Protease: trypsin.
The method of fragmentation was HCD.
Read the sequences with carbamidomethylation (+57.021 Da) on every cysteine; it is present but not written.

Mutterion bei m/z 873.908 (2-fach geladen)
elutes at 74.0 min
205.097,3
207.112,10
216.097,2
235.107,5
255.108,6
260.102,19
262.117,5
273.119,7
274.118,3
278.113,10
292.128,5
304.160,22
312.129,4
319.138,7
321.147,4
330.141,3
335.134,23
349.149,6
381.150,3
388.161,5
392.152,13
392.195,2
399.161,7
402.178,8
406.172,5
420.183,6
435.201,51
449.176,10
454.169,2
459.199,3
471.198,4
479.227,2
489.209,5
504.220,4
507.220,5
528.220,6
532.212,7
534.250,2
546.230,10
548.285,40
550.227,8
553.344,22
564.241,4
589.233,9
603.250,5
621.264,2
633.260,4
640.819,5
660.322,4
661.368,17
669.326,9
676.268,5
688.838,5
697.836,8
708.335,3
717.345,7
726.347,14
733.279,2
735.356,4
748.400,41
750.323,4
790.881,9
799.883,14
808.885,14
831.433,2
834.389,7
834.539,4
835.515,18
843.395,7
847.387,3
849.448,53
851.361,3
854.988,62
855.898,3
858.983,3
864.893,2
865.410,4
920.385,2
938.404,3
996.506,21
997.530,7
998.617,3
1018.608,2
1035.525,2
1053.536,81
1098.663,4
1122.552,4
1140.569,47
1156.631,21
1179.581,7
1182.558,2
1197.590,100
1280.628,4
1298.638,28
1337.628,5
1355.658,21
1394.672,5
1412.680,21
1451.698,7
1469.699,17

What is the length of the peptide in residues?
A total of 17 residues.

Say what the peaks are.
304.160 is y2 +ER, 435.201 is y3 +M, 548.285 is y4 +L, 661.368 is y5 +L, 748.400 is y6 +S, 849.448 is y7 +T, 1053.536 is y9 +GF, 1140.569 is y10 +S, 1197.590 is y11 +G, 1298.638 is y12 +T, 1355.658 is y13 +G, 1412.680 is y14 +G, 1469.699 is y15 +G, 735.356 is y15^2, 808.885 is y16^2 +F, 278.113 is b2 +[+43.0058]-SF, 335.134 is b3 +G, 392.152 is b4 +G, 449.176 is b5 +G, 550.227 is b6 +T, 831.433 is y7-H2O, 1035.525 is y9-H2O, 1122.552 is y10-H2O, 1179.581 is y11-H2O, 1280.628 is y12-H2O, 640.819 is y12-H2O^2, 669.326 is y13-H2O^2, 1394.672 is y14-H2O, 697.836 is y14-H2O^2, 1451.698 is y15-H2O, 726.347 is y15-H2O^2, 799.883 is y16-H2O^2, 260.102 is b2-H2O, 532.212 is b6-H2O, 589.233 is b7-H2O, 676.268 is b8-H2O, 864.893 is p-H2O^2, 205.097 is internal FG, 216.097 is internal GGT, 262.117 is internal FGG, 273.119 is internal GGGT, 274.118 is internal SGF-H2O, 292.128 is internal SGF, 319.138 is internal FGGG, 349.149 is internal GSGF

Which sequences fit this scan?
* [+43.0058]-SFGGGTGSGFTSLLMER (very high)